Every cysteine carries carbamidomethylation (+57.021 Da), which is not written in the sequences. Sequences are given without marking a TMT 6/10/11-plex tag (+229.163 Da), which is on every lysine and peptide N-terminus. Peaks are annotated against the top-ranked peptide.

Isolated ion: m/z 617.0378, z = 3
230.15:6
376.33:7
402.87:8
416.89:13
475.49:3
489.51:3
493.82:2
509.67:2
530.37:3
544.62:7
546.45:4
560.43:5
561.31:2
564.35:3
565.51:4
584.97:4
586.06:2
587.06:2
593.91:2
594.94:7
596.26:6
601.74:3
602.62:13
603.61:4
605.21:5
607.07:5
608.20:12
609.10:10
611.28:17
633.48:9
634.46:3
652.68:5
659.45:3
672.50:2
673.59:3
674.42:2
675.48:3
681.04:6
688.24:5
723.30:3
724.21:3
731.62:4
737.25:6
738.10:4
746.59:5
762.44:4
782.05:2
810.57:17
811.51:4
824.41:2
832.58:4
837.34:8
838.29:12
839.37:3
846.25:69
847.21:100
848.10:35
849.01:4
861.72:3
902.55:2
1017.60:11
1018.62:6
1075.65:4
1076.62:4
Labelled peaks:
376.33 → y1+ +K
489.51 → y2+ +L
546.45 → y3+ +G
633.48 → y4+ +S
762.44 → y5+ +E
1017.60 → y8+ +PGT
731.62 → y10++ +SK
782.05 → y11++ +T
832.58 → b4+
416.89 → b4++
493.82 → b6++ +PG
681.04 → b10++
611.28 → precursor-H2O+++
634.46 → y4+ isotope
1018.62 → y8+ isotope
Interpretation: GTSKPGTESGLK
Match confidence: 99%
Chemical formula: C72[13C]12H144N17[15N]3O25 | Precursor mass error: -0.5 ppm | Matched intensity: 18% | Bond coverage: 9 of 11 | Organism: Homo sapiens | Order not fixed by the main ion series: S3-K4, P5-G6

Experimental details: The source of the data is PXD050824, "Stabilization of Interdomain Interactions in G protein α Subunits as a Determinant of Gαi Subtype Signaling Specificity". Organism(s): Homo sapiens. Proteolytic enzyme: trypsin. These are CID spectra acquired on Orbitrap Fusion. Low-resolution MS/MS; allow 0.5 m/z on fragment masses.